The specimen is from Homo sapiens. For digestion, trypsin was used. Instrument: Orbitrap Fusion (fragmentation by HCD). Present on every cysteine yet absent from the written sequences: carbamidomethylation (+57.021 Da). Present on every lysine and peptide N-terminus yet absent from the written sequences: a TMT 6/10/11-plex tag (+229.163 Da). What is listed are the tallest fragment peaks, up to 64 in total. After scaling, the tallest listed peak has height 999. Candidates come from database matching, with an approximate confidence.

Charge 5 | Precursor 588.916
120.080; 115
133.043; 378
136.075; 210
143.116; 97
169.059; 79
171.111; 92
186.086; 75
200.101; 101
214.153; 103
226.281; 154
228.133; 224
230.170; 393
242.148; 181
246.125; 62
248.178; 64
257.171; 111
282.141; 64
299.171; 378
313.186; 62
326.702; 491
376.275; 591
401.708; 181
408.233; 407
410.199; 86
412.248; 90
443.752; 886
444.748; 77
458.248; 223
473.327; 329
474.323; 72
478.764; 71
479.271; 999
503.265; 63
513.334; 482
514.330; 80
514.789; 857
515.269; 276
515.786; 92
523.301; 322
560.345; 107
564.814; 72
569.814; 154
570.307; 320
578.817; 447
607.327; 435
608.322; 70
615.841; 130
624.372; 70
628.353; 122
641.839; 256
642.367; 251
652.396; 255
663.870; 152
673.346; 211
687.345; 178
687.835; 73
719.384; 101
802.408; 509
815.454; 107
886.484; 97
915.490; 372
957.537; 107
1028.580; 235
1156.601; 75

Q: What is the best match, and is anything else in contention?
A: TALHYAAAQGCLQAVQILCEHK [99%]

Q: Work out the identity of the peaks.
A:
479.271: b7^2+
443.752: b6^2+
514.789: b8^2+
376.275: y1
802.408: y4
326.702: b4^2+
513.334: y2
578.817: b9^2+
607.327: b10^2+
408.233: b5^2+
230.170: cleaved tag
299.171: QAV internal
133.043: immonium C(cam)
915.490: y5
523.301: y11^3+
570.307: b9-NH3^2+
652.396: b4
1028.580: b8
228.133: VQ internal
458.248: y5^2+
136.075: immonium Y
242.148: LQ internal
401.708: y4^2+
687.345: b11^2+
569.814: b9-H2O^2+
663.870: y9^2+
628.353: y8^2+
257.171: y2^2+
957.537: b7
815.454: b5
214.153: LQ-CO internal
719.384: y10-NH3^2+
200.101: AQ internal
143.116: AV-CO internal
171.111: AV internal
186.086: QG internal
624.372: y3-H2O
313.186: LQA internal

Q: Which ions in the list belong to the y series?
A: y1, y2, y4, y5, y8, y9 and y11.

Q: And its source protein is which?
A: Ankycorbin (RAI14, Q9P0K7), residues 121 to 142.

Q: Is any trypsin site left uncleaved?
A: None present.

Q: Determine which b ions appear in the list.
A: b4, b5, b6, b7, b8, b9, b10 and b11.